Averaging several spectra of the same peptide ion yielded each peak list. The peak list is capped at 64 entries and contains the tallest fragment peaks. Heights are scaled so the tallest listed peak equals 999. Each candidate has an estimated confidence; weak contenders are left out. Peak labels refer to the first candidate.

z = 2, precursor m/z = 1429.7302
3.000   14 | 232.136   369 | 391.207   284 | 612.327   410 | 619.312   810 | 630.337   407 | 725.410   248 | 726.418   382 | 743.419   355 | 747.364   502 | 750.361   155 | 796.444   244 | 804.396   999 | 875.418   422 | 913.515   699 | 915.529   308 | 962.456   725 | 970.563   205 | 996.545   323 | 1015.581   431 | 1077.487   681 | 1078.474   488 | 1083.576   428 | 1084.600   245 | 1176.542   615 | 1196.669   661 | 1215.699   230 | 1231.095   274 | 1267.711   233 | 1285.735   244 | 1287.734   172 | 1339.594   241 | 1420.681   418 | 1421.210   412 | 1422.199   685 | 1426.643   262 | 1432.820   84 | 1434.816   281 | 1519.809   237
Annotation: 232.136: y2 +GR | 619.312: y6 | 747.364: y7 +Q | 804.396: y8 +G | 875.418: y9 +A | 962.456: y10 +S | 1077.487: y11 +D | 1176.542: y12 +V | 1339.594: y13 +Y | 1426.643: y14 +S | 630.337: b7 | 743.419: b8 +I | 913.515: b10 +AV | 1285.735: b14 | 1432.820: b15 +F | 1519.809: b16 +S | 612.327: b7-H2O | 725.410: b8-H2O | 796.444: b9-H2O | 996.545: b11-H2O | 1083.576: b12-H2O | 1196.669: b13-H2O | 1267.711: b14-H2O | 1420.681: precursor-H2O^2+ | 1421.210: precursor-NH3^2+ | 1078.474: y11 M+1
ID: SITVATGIAVTSIAFSYVDSAGQTQSAGR 0.99
Elemental formula: C123H200N34O44
Monoisotopic mass: 2857.4458 Da
Matched intensity: 76%
Residues the ladder does not order: S1-G7, A9-V10, T11-A14, T24-A27, G28-R29

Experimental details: The sample originates from Zea mays. Fragmented using CID.